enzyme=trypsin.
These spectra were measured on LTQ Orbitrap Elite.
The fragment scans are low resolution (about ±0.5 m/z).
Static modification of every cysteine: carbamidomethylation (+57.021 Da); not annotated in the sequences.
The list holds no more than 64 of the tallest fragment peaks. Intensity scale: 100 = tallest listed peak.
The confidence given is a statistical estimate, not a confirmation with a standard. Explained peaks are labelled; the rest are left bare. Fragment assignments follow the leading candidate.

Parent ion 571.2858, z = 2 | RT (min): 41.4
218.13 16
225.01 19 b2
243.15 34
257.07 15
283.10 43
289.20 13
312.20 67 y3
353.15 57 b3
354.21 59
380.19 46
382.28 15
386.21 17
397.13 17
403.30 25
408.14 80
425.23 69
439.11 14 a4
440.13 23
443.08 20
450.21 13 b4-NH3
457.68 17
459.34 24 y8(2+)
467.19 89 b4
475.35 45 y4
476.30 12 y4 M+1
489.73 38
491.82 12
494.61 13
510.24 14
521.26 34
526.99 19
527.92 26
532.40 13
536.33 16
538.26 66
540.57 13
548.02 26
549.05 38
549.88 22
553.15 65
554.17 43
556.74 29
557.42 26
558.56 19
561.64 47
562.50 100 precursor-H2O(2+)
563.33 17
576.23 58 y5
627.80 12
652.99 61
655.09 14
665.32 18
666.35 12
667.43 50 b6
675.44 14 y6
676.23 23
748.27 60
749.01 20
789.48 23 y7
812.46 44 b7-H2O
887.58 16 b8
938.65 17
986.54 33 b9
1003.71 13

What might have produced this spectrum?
{"[-17.0265]-QLQNVTYGVH": "very strong"}